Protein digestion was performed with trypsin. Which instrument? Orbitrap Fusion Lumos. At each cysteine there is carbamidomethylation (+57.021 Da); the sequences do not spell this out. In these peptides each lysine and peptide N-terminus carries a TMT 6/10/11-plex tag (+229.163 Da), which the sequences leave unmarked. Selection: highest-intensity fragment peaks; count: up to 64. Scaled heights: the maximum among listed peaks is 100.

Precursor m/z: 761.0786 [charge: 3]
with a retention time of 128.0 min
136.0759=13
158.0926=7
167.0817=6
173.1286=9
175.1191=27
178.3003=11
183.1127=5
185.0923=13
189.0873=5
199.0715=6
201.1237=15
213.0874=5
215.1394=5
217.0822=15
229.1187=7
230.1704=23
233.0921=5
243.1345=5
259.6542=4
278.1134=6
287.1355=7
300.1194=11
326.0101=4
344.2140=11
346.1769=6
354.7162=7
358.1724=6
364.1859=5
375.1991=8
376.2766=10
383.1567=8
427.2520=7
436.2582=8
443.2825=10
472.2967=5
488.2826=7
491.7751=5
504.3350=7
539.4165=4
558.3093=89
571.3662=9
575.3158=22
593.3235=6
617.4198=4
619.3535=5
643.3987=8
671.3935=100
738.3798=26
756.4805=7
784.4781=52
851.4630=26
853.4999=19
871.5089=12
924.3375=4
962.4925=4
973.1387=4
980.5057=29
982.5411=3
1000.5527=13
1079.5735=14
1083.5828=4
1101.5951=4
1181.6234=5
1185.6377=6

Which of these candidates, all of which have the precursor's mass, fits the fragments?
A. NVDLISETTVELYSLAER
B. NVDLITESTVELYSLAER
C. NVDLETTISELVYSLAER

A, which is NVDLISETTVELYSLAER. How many b and y ions does each candidate match? 16 for A, 14 for B and 10 for C.

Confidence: almost certain, 99%
Marked peaks: 136.0759 = Y immonium; 158.0926 = y1-NH3+; 173.1286 = int. IS-CO; 175.1191 = y1+; 183.1127 = int. IS-H2O; 189.0873 = int. SE-CO; 199.0715 = int. SE-H2O; 201.1237 = int. IS; 215.1394 = int. EL-CO; 217.0822 = int. SE; 229.1187 = int. DL; 230.1704 = whole tag; 243.1345 = int. EL; 287.1355 = y2-NH3+; 344.2140 = b1+; 346.1769 = int. LYS-H2O; 358.1724 = y3-NH3+; 364.1859 = int. LYS; 375.1991 = y3+; 443.2825 = b2+; 488.2826 = y4+; 558.3093 = b3+; 575.3158 = y5+; 643.3987 = a4+; 671.3935 = b4+; 738.3798 = y6+; 756.4805 = a5+; 784.4781 = b5+; 851.4630 = y7+; 853.4999 = b6-H2O+; 871.5089 = b6+; 962.4925 = y8-H2O+; 980.5057 = y8+; 982.5411 = b7-H2O+; 1000.5527 = b7+; 1079.5735 = y9+; 1083.5828 = b8-H2O+; 1101.5951 = b8+